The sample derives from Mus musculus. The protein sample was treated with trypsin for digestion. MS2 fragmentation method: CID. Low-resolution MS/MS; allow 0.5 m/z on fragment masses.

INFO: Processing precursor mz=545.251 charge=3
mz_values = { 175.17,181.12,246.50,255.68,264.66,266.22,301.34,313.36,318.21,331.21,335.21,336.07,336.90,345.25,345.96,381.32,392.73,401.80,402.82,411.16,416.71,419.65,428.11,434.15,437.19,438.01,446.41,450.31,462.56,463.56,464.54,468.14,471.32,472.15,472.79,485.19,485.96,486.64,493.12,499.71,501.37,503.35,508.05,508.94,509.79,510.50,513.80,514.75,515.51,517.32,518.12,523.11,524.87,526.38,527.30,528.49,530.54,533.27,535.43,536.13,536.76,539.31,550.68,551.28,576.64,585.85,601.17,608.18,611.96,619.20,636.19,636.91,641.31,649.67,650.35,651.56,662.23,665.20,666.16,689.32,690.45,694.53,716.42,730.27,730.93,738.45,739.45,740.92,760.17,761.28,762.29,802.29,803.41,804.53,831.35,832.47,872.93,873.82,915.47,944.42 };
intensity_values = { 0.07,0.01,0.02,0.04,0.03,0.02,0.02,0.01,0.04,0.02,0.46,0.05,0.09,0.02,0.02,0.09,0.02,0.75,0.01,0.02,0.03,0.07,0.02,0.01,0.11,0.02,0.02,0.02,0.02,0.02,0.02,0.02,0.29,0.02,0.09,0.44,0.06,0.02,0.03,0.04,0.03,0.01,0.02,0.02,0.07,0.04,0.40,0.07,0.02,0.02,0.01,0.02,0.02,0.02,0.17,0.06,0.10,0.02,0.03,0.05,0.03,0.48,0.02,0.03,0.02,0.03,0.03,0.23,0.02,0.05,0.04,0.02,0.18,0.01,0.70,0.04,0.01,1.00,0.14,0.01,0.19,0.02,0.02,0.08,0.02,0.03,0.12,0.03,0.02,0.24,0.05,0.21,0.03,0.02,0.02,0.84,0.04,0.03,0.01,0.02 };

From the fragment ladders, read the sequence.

The neutral mass calculated from the precursor m/z 545.251 and charge 3+ is 1632.731 Da.

Starting from water plus a proton (19.018), the y series reads from the C-terminus:
y1 175.17: +156.15 = R
y2 335.21: +160.04 = C(+57.02)
y4 551.28: +216.07 = a gap that may be D + T, or E + S (this step gives no order)
y5 608.18: +56.90 = G
y6 665.20: +57.02 = G
y7 802.29: +137.09 = H
Last y -> MH+ (whole peptide): 831.45 = a gap of unknown composition

Beginning at a proton (1.007), read the b ions from the N-terminus:
b ion 619.20: +618.19 = a gap of unknown composition
b ion 690.45: +71.25 = A
b ion 761.28: +70.83 = A
b ion 832.47: +71.19 = A

Partial sequence: <gap 618.19>AAAHGG<gap 216.07>C[Carbamidomethyl]R.

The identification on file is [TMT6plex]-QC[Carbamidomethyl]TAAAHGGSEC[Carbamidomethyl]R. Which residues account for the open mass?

The gap of 618.19 is [TMT6plex]-QC[Carbamidomethyl]T, calculated 618.300.
The gap of 216.07 is SE, calculated 216.075.
The peptide's calculated mass is 1632.730 Da.

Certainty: 99%
Assigned peaks: 665.20 [y6] | 832.47 [b6] | 401.80 [y7²⁺] | 650.35 [b11²⁺] | 539.31 [precursor-H2O³⁺] | 335.21 [y2] | 485.19 [b7²⁺] | 513.80 [b8²⁺] | 761.28 [b5] | 608.18 [y5] | 802.29 [y7] | 690.45 [b4] | 641.31 [b11-H2O²⁺] | 666.16 [y6+i] | 437.19 [y8²⁺] | 381.32 [b5²⁺] | 472.79 [y9²⁺] | 730.27 [b12²⁺] | 175.17 [y1] | 762.29 [b5+i] | 619.20 [b3] | 585.85 [b10²⁺] | 803.41 [y7+i] | 551.28 [y4]